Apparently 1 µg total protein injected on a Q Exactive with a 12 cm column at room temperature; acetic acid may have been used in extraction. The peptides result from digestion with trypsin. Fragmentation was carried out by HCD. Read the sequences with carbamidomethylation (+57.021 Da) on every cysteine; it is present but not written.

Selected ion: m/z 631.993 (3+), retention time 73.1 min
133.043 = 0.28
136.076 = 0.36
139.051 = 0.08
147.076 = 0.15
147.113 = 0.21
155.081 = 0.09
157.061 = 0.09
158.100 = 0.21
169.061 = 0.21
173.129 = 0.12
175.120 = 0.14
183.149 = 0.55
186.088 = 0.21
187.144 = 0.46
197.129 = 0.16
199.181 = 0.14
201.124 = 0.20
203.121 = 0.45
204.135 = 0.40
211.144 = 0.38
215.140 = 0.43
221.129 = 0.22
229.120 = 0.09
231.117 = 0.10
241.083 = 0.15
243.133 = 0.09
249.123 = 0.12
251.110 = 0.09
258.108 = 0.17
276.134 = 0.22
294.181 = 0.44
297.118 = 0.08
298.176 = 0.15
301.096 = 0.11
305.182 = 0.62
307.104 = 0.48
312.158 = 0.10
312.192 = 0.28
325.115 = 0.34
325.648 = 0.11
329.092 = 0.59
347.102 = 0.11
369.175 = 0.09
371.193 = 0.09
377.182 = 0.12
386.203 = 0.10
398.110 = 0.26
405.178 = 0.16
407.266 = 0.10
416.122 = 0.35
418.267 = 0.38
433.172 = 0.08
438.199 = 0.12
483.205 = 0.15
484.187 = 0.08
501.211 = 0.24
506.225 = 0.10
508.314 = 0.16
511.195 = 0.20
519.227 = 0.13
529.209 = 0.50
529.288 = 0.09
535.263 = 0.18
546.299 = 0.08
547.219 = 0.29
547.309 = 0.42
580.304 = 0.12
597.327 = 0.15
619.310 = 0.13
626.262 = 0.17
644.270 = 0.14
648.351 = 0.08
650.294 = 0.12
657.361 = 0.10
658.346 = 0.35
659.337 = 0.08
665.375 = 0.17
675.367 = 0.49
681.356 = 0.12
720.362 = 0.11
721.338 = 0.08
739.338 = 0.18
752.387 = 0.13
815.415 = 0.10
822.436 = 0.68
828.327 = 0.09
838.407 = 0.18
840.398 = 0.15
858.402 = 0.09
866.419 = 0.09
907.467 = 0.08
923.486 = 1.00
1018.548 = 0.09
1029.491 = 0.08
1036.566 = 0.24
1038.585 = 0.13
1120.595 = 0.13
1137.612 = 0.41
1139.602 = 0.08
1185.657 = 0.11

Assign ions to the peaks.
| m/z | ion |
|---|---|
| 133.04 | immonium C(cam) |
| 147.11 | y1 |
| 169.06 | b2-H2O |
| 183.15 | int. IP-CO |
| 187.14 | int. IT-CO |
| 197.13 | int. IT-H2O |
| 201.12 | y4-NH3^2 |
| 204.14 | y2 |
| 211.14 | int. IP |
| 215.14 | int. IT |
| 221.13 | int. TF-CO |
| 243.13 | int. EL |
| 249.12 | int. TF |
| 258.11 | int. QE |
| 276.13 | int. FQ |
| 294.18 | int. PIT-H2O |
| 298.18 | int. SIP |
| 305.18 | y3 |
| 312.19 | int. PIT |
| 329.09 | b3-H2O |
| 347.10 | b3 |
| 371.19 | int. QEL |
| 377.18 | int. TFQ |
| 405.18 | int. FQE |
| 416.12 | b4-H2O |
| 418.27 | y4 |
| 506.23 | int. TFQE |
| 519.23 | a5 |
| 529.21 | b5-H2O |
| 547.22 | b5 |
| 547.31 | y5 |
| 626.26 | b6-H2O |
| 644.27 | b6 |
| 657.36 | y6-H2O |
| 658.35 | y6-NH3 |
| 665.38 | y12-H2O^2 |
| 675.37 | y6 |
| 739.34 | b7-H2O |
| 822.44 | y7 |
| 840.40 | b8-H2O |
| 858.40 | b8 |
| 923.49 | y8 |
| 1018.55 | y9-H2O |
| 1036.57 | y9 |
| 1120.60 | y10-NH3 |
| 1137.61 | y10 |

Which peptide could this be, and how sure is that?
EGCSIPITLTFQELTGK [99%]

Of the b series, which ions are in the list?
b3, b5, b6 and b8.

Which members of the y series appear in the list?
y1, y2, y3, y4, y5, y6, y7, y8, y9 and y10.

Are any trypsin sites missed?
Zero missed sites.